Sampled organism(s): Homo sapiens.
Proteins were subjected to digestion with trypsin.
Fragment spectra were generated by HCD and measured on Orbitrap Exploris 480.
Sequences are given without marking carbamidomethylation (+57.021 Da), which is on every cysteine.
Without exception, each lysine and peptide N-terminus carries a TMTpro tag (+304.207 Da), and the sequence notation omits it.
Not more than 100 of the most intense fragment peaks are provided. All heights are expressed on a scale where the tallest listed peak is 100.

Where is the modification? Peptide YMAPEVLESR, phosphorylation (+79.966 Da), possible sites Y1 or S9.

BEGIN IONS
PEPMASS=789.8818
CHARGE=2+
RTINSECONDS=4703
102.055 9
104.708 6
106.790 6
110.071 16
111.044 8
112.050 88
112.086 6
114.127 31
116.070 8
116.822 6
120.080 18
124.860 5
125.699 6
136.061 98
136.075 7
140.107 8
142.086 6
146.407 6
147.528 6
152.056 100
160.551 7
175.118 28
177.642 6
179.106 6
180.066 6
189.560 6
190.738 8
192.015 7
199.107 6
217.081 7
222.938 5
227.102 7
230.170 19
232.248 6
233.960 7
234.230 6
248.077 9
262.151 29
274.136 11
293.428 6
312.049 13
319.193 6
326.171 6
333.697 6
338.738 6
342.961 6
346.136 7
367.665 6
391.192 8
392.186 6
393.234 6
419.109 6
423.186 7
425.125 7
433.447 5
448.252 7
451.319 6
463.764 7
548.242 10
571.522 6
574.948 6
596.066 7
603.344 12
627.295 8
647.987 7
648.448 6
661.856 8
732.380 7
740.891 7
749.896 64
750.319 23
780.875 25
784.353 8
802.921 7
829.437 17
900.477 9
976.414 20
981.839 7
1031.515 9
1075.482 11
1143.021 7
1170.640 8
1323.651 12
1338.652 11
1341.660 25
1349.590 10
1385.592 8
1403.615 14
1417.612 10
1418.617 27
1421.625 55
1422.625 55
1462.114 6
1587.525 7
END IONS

Y1 accounts for y2 at 262.151, b3 at 750.319 and b5 at 976.414, which S9 cannot do. The modification is placed on Y1, which gives Y(ph)MAPEVLESR.

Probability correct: 0.99
Assignments: 102.055 (Imm-E), 112.086 (Imm-R-17), 136.075 (Imm-Y), 175.118 (y1), 262.151 (y2), 391.192 (y3), 548.242 (b1), 603.344 (y5), 732.380 (y6), 740.891 (parent-98^2+), 750.319 (b3), 780.875 (parent-18^2+), 829.437 (y7), 900.477 (y8), 976.414 (b5), 1031.515 (y9), 1075.482 (b6)